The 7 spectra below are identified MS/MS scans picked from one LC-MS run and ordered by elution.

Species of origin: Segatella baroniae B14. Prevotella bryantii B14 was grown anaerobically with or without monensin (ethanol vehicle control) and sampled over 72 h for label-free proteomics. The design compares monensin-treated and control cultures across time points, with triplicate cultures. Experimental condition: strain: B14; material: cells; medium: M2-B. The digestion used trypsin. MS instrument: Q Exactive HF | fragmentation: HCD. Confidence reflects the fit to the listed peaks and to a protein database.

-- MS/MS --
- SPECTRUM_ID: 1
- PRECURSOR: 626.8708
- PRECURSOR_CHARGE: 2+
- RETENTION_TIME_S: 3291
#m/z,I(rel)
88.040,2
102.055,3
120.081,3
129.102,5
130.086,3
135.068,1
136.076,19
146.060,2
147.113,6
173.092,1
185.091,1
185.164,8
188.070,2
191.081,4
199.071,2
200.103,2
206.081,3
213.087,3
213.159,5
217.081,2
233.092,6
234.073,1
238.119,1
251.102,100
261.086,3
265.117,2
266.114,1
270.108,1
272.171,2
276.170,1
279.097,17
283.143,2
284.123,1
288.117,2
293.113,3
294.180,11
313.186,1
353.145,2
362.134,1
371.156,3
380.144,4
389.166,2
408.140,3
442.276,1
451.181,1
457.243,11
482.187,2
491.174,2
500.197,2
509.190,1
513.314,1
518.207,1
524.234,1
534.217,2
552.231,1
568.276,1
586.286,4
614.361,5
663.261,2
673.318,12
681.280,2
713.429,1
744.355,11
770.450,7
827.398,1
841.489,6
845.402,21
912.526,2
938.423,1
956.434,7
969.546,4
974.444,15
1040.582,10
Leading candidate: LVAGAAGVTAGIPR
Confidence in the match: 0.90
Could also be: none
Modified residues: none; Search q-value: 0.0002
Identified fragments: 1040.58 y12 | 185.16 a2 | 770.45 y8 | 841.49 y9 | 614.36 y6 | 213.16 b2 | 969.55 y11 | 272.17 y2 | 912.53 y10 | 513.31 y5 | 713.43 y7 | 442.28 y4
Probably mixed in: DYETASEYFK (2+), giving 147.11 y1 | 279.10 b2 | 294.18 y2 | 408.14 b3 | 457.24 y3 | 509.19 b4 | 586.29 y4 | 673.32 y5 | 744.36 y6 | 845.40 y7 | 974.44 y8

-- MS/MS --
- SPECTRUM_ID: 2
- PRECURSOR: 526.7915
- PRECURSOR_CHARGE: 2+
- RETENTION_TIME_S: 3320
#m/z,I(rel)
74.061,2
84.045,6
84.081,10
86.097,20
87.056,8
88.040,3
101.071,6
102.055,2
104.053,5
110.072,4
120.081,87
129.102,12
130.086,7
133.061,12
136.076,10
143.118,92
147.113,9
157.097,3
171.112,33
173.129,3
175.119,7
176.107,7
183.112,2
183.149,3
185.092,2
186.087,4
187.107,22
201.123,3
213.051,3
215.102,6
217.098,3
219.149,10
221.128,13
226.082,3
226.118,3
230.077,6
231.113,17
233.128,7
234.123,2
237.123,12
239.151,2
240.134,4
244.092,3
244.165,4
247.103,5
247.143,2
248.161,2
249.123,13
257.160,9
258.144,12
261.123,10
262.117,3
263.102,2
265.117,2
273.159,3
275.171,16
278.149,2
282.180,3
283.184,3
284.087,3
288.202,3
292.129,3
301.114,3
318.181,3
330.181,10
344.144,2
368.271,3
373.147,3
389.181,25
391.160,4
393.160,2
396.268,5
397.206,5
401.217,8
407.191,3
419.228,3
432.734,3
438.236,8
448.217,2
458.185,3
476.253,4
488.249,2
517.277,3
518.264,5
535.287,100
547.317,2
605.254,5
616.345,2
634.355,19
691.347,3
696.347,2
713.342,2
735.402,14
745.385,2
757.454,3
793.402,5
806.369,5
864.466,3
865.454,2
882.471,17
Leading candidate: AVFTVPYQK
Confidence in the match: 0.99
Could also be: none
Modified residues: none; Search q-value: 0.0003
Identified fragments: 535.29 y4 | 143.12 a2 | 120.08 immonium F | 171.11 b2 | 389.18 internal PYQ | 634.36 y5 | 231.11 internal FT-18 | 882.47 y7 | 275.17 y2 | 735.40 y6 | 221.13 internal FT-28 | 249.12 internal FT | 258.14 y2-17 | 129.10 y1-18 | 136.08 immonium Y | 261.12 internal PY | 219.15 internal VF-28 | 84.08 immonium K-17 | 147.11 y1 | 257.16 y2-18 | 438.24 y3 | 401.22 b4-18 | 233.13 internal PY-28 | 130.09 y1-17 | 84.05 immonium Q-17 | 101.07 immonium Q | 518.26 y4-17 | 318.18 b3 | 432.73 y7-18^2 | 517.28 y4-18 | 292.13 internal YQ | 201.12 internal TV | 864.47 y7-18 | 419.23 b4 | 173.13 internal TV-28 | 247.14 internal VF | 74.06 immonium T | 183.11 internal TV-18 | 488.25 internal VPYQ

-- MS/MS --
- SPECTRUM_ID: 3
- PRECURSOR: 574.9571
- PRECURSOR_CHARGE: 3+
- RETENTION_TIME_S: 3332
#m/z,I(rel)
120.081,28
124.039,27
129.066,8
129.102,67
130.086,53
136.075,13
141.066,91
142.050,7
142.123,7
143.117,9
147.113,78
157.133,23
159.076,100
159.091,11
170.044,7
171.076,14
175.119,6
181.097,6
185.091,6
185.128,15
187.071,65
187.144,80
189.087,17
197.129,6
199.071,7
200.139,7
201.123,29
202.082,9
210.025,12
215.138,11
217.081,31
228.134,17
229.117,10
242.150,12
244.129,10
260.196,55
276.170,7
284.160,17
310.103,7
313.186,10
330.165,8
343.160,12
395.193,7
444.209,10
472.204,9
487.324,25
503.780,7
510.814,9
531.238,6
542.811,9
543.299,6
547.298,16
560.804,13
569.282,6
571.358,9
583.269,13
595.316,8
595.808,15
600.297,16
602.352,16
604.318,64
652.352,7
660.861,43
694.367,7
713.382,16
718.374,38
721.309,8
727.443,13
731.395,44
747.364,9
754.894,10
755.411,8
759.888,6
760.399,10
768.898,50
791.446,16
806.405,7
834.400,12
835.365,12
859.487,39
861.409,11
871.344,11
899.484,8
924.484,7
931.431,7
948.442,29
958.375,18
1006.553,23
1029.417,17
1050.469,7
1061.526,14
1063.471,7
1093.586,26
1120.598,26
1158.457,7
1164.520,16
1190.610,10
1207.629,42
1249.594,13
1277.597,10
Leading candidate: GETDINSFKEDNLIK
Confidence in the match: 0.99
Could also be: none
Modified residues: none; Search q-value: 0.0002
Identified fragments: 159.08 a2 | 187.14 y3^2 | 147.11 y1 | 129.10 y1-18 | 187.07 b2 | 604.32 y10^2 | 260.20 y2 | 130.09 y1-17 | 768.90 y13^2 | 731.40 y6 | 660.86 y11^2 | 1207.63 y10 | 859.49 y7 | 718.37 y12^2 | 217.08 internal TD | 201.12 internal DI-28 | 120.08 immonium F | 1093.59 y9 | 487.32 y4 | 1006.55 y8 | 189.09 internal TD-28 | 228.13 internal IN | 547.30 y9^2 | 713.38 y6-18 | 602.35 y5 | 595.81 y10-17^2 | 343.16 internal DIN | 229.12 internal DI | 1190.61 y10-17 | 444.21 internal TDIN | 202.08 internal NS | 472.20 internal EDNL | 595.32 y10-18^2 | 330.17 internal TDI | 503.78 y8^2 | 200.14 internal IN-28 | 652.35 y11-17^2 | 276.17 internal FK | 199.07 internal TD-18 | 759.89 y13-18^2 | 569.28 p-17^3

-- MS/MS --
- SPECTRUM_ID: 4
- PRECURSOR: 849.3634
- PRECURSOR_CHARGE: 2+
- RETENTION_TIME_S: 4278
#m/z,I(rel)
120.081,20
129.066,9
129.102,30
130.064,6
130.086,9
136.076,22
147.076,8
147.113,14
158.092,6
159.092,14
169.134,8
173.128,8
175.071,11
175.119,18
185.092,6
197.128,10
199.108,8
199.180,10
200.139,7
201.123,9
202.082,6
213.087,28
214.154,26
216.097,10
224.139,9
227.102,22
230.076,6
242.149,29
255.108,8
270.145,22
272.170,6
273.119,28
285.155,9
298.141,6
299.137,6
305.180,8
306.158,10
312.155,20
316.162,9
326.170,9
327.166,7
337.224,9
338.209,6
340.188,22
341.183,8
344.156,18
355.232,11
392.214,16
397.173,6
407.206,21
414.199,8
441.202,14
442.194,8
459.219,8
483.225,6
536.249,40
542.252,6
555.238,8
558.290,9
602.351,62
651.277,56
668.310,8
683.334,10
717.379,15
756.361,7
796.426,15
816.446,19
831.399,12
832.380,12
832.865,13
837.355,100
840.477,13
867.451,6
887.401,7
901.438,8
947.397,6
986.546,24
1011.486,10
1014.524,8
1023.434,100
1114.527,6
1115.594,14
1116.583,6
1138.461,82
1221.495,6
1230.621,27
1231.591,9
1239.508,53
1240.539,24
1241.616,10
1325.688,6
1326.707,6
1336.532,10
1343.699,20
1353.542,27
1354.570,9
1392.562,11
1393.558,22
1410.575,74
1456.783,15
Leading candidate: SSLGNTDWWDETMR
Confidence in the match: 0.99
Could also be: none
Modified residues: none; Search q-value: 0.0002
Identified fragments: 837.36 y6 | 1023.43 y7 | 1138.46 y8 | 1410.58 y11 | 651.28 y5 | 1239.51 y9 | 536.25 y4 | 273.12 internal GNT | 1353.54 y10 | 270.15 b3-18 | 1393.56 y11-17 | 407.21 y3 | 175.12 y1 | 159.09 immonium W | 175.07 b2 | 1392.56 b12 | 216.10 internal NT | 1336.53 y10-17 | 306.16 y2 | 285.16 internal LGN | 201.12 internal SL | 459.22 b5 | 255.11 internal GNT-18 | 442.19 b5-17 | 173.13 internal SL-28 | 147.08 a2 | 327.17 b4-18 | 542.25 b6-18 | 158.09 y1-17 | 1221.50 y9-18
Probably mixed in: QIILDEGIVDPISGTK (2+), giving 147.11 y1 | 242.15 b2 | 305.18 y3 | 355.23 b3 | 392.21 y4 | 602.35 y6 | 717.38 y7 | 816.45 y8 | 986.55 y10 | 1115.59 y11 | 1230.62 y12 | 1343.70 y13 | 1456.78 y14

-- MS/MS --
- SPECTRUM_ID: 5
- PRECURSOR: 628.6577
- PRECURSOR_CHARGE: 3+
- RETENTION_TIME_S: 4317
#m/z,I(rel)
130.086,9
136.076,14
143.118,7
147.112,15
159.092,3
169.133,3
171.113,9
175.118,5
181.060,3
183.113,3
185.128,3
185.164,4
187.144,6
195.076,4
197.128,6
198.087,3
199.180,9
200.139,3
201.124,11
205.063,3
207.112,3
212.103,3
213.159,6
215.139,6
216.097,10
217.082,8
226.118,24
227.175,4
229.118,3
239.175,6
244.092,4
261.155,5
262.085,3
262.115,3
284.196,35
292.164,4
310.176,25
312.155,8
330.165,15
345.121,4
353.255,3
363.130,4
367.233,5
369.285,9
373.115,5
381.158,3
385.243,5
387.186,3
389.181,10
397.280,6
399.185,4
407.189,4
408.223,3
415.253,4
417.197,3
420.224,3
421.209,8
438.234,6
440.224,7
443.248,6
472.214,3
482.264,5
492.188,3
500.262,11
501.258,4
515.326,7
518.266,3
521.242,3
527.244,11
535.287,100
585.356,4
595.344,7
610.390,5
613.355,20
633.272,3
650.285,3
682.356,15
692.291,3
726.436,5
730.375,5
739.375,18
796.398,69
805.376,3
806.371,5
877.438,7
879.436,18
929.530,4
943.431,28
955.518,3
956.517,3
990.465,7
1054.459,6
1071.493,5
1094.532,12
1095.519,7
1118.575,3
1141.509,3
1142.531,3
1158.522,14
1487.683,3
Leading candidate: LGIITDISQM(ox)GGFPQYK
Confidence in the match: 0.99
Could also be: none
Modified residues: oxidation on M10; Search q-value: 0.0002
Identified fragments: 535.29 y4 | 796.40 y7 | 284.20 b3 | 943.43 y8 | 310.18 y2 | 226.12 internal PQ | 613.36 b6 | 879.44 y8-64 | 739.38 y6 | 330.17 internal ITD | 682.36 y5 | 147.11 y1 | 1158.52 y10 | 136.08 immonium Y | 201.12 internal IS | 216.10 internal SQ | 389.18 internal PQY | 199.18 internal II-28 | 369.29 a4 | 171.11 b2 | 130.09 y1-17 | 217.08 internal TD | 312.16 internal ITD-18 | 421.21 y3-17 | 143.12 a2 | 595.34 b6-18 | 215.14 internal IT | 1054.46 y9-17 | 187.14 internal IT-28 | 443.25 internal IITD | 197.13 internal IT-18 | 438.23 y3 | 397.28 b4 | 385.24 internal GIIT | 726.44 b7 | 1071.49 y9 | 227.18 internal II | 585.36 a6 | 363.13 internal SQM(ox) | 345.12 internal SQM(ox)-18 | 292.16 y2-18 | 205.06 internal M(ox)G | 229.12 internal DI | 518.27 y4-17 | 183.11 internal IS-18 | 417.20 internal TDIS | 1487.68 y13 | 420.22 y3-18 | 262.09 internal M(ox)GG | 198.09 internal SQ-18

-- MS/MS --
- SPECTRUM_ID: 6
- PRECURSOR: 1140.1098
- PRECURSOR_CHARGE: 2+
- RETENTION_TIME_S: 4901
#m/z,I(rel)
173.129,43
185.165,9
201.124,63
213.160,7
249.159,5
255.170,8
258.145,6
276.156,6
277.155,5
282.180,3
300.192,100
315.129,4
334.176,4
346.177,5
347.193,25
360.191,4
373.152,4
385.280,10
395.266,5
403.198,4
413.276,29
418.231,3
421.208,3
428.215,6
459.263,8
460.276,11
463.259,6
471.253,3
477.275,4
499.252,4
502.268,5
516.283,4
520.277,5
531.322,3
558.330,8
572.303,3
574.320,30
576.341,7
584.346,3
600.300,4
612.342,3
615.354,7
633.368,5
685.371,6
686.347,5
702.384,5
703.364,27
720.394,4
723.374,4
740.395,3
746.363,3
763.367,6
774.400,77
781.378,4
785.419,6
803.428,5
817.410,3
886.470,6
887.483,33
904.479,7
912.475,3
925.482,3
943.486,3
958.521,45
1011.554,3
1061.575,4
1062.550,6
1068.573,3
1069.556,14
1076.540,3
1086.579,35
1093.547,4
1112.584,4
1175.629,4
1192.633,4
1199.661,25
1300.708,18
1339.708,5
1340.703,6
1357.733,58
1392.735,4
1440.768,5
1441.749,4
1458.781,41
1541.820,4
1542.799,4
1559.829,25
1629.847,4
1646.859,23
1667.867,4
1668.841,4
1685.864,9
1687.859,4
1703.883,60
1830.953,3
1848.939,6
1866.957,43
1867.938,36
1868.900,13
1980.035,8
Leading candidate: TVVIYGSTTGTLQAIAENIAEK
Confidence in the match: 0.99
Could also be: none
Modified residues: none; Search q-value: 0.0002
Identified fragments: 300.19 b3 | 774.40 y7 | 201.12 b2 | 1703.88 y17 | 1357.73 y13 | 958.52 y9 | 1866.96 y18 | 173.13 a2 | 1458.78 y14 | 1086.58 y10 | 887.48 y8 | 574.32 y5 | 413.28 b4 | 703.36 y6 | 1559.83 y15 | 347.19 y3 | 1199.66 y11 | 1646.86 y16 | 1300.71 y12 | 1069.56 y10-17 | 460.28 y4 | 385.28 a4 | 185.17 internal VI-28 | 1685.86 y17-18 | 558.33 b5-18 | 1980.04 y19 | 904.48 b9-18 | 213.16 internal VI | 615.35 b6-18 | 576.34 b5 | 276.16 y2 | 1848.94 y18-18 | 1062.55 b11-18 | 258.15 y2-18 | 428.22 internal IAEN | 1340.70 y13-17 | 803.43 b8-18 | 395.27 b4-18 | 702.38 b7-18 | 1440.77 y14-18 | 249.16 internal IY-28 | 277.16 internal IY | 1441.75 y14-17 | 315.13 internal AEN | 1629.85 y16-17 | 1541.82 y15-18 | 334.18 internal IYG | 1542.80 y15-17 | 720.39 b7 | 1175.63 b12-18 | 1392.74 b14 | 282.18 b3-18 | 1068.57 y10-18 | 421.21 internal IYGS

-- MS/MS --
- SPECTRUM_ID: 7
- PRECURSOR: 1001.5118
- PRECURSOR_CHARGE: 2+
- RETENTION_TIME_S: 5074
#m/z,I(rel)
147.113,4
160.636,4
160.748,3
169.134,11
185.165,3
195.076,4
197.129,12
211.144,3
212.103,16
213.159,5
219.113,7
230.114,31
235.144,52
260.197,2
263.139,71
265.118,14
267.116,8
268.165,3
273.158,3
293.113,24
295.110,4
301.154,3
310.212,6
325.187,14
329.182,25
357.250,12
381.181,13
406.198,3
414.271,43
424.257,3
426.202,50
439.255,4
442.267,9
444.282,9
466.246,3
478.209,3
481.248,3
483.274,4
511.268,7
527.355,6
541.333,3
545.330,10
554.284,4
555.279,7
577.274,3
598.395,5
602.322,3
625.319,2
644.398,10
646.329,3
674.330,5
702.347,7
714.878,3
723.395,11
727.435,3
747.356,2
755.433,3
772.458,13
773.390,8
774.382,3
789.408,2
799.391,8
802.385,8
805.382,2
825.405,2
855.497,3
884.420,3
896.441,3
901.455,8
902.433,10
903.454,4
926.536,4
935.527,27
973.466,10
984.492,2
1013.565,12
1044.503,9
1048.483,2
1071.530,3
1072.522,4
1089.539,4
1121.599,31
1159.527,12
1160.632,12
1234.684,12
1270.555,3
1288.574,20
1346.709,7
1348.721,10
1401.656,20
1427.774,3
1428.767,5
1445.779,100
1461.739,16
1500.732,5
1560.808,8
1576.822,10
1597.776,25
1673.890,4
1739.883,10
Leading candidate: YVYMPNLWYQVTSPLK
Confidence in the match: 0.99
Could also be: none
Modified residues: none; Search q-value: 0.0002
Identified fragments: 1445.78 y12 | 263.14 b2 | 235.14 a2 | 426.20 b3 | 1121.60 y9 | 935.53 y8 | 329.18 internal QVT | 212.10 internal PN | 325.19 internal PNL | 772.46 y7 | 357.25 y3 | 1234.68 y10 | 723.40 y12^2 | 1739.88 y14 | 1348.72 y11 | 545.33 y5 | 1576.82 y13 | 644.40 y6 | 444.28 y4 | 267.12 internal YM-28 | 802.39 internal PNLWYQ | 511.27 internal PNLW | 674.33 internal PNLWY | 295.11 internal YM | 147.11 y1 | 755.43 y7-17 | 478.21 internal WYQ | 714.88 y12-17^2 | 1427.77 y12-18 | 211.14 internal PL | 577.27 internal NLWY | 260.20 y2
Probably mixed in: YEIPVIEDAAEAFGSTYK (2+), giving 293.11 b2 | 406.20 b3 | 555.28 y5 | 602.32 b5 | 702.35 y6 | 973.47 y9 | 1044.50 y10 | 1159.53 y11 | 1288.57 y12 | 1401.66 y13 | 1500.73 y14 | 1597.78 y15